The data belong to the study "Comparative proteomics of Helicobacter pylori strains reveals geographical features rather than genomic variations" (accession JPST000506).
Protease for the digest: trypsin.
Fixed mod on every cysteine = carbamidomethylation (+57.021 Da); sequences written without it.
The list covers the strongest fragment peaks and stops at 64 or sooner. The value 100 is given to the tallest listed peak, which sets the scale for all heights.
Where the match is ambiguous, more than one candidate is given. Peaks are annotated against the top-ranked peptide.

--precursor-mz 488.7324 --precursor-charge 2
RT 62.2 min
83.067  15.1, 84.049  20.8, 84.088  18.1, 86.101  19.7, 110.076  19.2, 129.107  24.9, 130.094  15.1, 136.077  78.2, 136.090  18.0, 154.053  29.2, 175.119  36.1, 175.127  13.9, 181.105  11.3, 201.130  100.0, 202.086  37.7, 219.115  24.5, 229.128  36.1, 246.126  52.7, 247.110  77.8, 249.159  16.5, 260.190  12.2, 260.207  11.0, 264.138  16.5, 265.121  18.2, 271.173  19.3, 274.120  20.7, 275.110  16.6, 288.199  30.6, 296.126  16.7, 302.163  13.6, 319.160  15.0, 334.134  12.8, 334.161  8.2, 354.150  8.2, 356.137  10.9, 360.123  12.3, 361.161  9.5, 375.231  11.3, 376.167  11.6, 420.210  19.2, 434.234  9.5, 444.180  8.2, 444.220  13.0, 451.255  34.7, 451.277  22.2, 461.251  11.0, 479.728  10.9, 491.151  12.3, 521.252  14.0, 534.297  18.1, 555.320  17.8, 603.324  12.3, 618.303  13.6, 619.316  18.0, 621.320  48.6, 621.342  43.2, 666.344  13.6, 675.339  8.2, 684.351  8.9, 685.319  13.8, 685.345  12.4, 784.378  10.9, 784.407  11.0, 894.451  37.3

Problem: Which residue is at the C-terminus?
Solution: The residue is arginine (R).

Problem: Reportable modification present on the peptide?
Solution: Affirmative: oxidation on M4.

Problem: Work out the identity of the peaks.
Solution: 136.077 [imm(Y)] | 175.119 [y1] | 288.199 [y2] | 274.120 [b2-H2O] | 271.173 [y2-NH3] | 264.138 [a2] | 685.345 [y5] | 479.728 [parent-H2O 2+] | 434.234 [y3-NH3] | 334.161 [y5-H2O 2+]

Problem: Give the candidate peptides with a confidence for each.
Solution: QYSM(+15.99)YLR
How sure: highly likely, 90%

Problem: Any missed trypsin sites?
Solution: Count: 0.

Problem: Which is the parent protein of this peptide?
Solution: Outer membrane protein (B0X41_01985, A0AB36KDL6, Helicobacter pylori), residues 377 to 383 (shared; other genes: 41).

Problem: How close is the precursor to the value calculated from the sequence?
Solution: Error in ppm: +1.9 (calculated m/z 488.7315).